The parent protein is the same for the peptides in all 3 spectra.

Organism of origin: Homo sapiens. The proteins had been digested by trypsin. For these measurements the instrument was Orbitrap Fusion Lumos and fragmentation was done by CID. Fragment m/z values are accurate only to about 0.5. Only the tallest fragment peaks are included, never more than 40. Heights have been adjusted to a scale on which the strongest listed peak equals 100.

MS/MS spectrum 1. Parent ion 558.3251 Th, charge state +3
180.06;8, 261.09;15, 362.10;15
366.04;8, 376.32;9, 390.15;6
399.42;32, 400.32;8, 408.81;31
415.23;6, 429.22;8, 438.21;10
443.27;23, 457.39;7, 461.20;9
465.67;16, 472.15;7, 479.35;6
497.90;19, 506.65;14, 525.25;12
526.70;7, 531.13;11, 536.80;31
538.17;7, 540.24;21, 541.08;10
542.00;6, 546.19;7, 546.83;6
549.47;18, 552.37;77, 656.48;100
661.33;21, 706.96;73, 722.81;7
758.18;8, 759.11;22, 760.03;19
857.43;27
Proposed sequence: LM[Oxidation]TPK[TMT6plex]PVSIATNR - 99%
Fragment assignments:
180.06;8 [none], 261.09;15 [b2], 362.10;15 [b3]
366.04;8 [none], 376.32;9 [none], 390.15;6 [y3]
399.42;32 [none], 400.32;8 [none], 408.81;31 [b5++]
415.23;6 [none], 429.22;8 [y8++], 438.21;10 [y10+++]
443.27;23 [y4-H2O], 457.39;7 [b6++], 461.20;9 [y4]
465.67;16 [none], 472.15;7 [none], 479.35;6 [none]
497.90;19 [b7-H2O++], 506.65;14 [b7++], 525.25;12 [none]
526.70;7 [none], 531.13;11 [none], 536.80;31 [none]
538.17;7 [none], 540.24;21 [none], 541.08;10 [none]
542.00;6 [none], 546.19;7 [none], 546.83;6 [none]
549.47;18 [none], 552.37;77 [precursor-H2O+++], 656.48;100 [y10++]
661.33;21 [y6], 706.96;73 [y11++], 722.81;7 [none]
758.18;8 [none], 759.11;22 [none], 760.03;19 [none]
857.43;27 [y8]

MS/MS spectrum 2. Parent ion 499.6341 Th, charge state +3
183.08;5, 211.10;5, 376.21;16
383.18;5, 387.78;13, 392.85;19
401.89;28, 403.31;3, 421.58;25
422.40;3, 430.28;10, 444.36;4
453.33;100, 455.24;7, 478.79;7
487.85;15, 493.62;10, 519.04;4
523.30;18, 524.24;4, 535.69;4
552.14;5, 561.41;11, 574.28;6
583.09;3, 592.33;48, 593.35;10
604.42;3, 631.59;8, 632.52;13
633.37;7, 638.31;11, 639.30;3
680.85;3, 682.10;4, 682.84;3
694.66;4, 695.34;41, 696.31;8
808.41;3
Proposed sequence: FSK[TMT6plex]PIGDFK[TMT6plex] - 99%
Fragment assignments:
183.08;5 [none], 211.10;5 [none], 376.21;16 [y1]
383.18;5 [none], 387.78;13 [none], 392.85;19 [b5-H2O++]
401.89;28 [b5++], 403.31;3 [none], 421.58;25 [none]
422.40;3 [none], 430.28;10 [b6++], 444.36;4 [none]
453.33;100 [y6++], 455.24;7 [none], 478.79;7 [b7-H2O++]
487.85;15 [b7++], 493.62;10 [precursor-H2O+++], 519.04;4 [none]
523.30;18 [y2], 524.24;4 [y2 M+1], 535.69;4 [none]
552.14;5 [none], 561.41;11 [b8++], 574.28;6 [b3-H2O]
583.09;3 [none], 592.33;48 [b3], 593.35;10 [b3 M+1]
604.42;3 [none], 631.59;8 [none], 632.52;13 [none]
633.37;7 [none], 638.31;11 [y3], 639.30;3 [y3 M+1]
680.85;3 [none], 682.10;4 [none], 682.84;3 [none]
694.66;4 [none], 695.34;41 [y4], 696.31;8 [y4 M+1]
808.41;3 [y5]

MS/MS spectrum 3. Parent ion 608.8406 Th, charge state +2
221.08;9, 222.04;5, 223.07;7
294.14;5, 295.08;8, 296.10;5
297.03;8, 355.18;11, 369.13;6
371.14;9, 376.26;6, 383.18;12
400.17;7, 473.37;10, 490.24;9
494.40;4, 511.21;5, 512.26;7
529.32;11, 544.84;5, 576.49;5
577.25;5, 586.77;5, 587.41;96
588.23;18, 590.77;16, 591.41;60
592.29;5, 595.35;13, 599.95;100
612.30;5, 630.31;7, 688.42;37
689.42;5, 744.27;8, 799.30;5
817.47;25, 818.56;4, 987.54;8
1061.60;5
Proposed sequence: QTGIETPNK[TMT6plex] - 99%
Fragment assignments:
221.08;9 [none], 222.04;5 [none], 223.07;7 [none]
294.14;5 [none], 295.08;8 [none], 296.10;5 [none]
297.03;8 [none], 355.18;11 [none], 369.13;6 [none]
371.14;9 [none], 376.26;6 [y1], 383.18;12 [b4-NH3]
400.17;7 [b4], 473.37;10 [y2-NH3], 490.24;9 [y2]
494.40;4 [y7++], 511.21;5 [b5-H2O], 512.26;7 [b5-NH3]
529.32;11 [b5], 544.84;5 [y8++], 576.49;5 [none]
577.25;5 [none], 586.77;5 [none], 587.41;96 [y3]
588.23;18 [y3 M+1], 590.77;16 [none], 591.41;60 [none]
592.29;5 [none], 595.35;13 [none], 599.95;100 [precursor-H2O++]
612.30;5 [b6-H2O], 630.31;7 [b6], 688.42;37 [y4]
689.42;5 [y4 M+1], 744.27;8 [none], 799.30;5 [none]
817.47;25 [y5], 818.56;4 [y5 M+1], 987.54;8 [y7]
1061.60;5 [none]

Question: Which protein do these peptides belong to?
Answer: Nuclear pore complex protein Nup153 (NUP153, P49790).

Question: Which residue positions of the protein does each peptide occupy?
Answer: LMTPKPVSIATNR (367-379), QTGIETPNK (694-702), FSKPIGDFK (952-960).

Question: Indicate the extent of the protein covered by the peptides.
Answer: The covered part amounts to 31 of 1475 residues (2%).